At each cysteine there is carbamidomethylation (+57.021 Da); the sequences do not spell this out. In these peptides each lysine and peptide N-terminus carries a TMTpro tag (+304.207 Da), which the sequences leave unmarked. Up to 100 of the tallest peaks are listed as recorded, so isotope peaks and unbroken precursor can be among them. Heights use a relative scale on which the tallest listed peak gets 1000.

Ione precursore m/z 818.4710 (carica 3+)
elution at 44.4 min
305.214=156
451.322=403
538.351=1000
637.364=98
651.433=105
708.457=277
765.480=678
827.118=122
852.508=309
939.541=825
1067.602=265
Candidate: GTGREQQIVIQSSGGLSK (confident)
Modifications: only the fixed ones | Formula: C92[13C]14H183N27[15N]4O34 | Calculated monoisotopic mass: 2452.3895 Da | Mass error: +0.7 ppm | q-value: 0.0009 | From protein: Stress-70 protein, mitochondrial (HSPA9, P38646) | Protein positions: 538-555 | Organism: Homo sapiens
Fragment annotation: 451.322 (y1); 538.351 (y2); 651.433 (y3); 708.457 (y4); 765.480 (y5); 852.508 (y6); 939.541 (y7); 1067.602 (y8); 637.364 (b9++); 305.214 (tag ion)

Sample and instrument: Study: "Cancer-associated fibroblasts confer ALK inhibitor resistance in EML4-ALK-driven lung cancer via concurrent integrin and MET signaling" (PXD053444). The sample comes from Homo sapiens. Recorded for this sample: run type: fraction series; extract: whole proteome (no phospho-enrichment); tmt channels: vehicle (DMSO) or ALK inhibitor (AL1), monoculture or coculture with fibroblasts, 4 replicates each; fraction: 16. The enzyme used for digestion was trypsin. The instrument used was Q Exactive.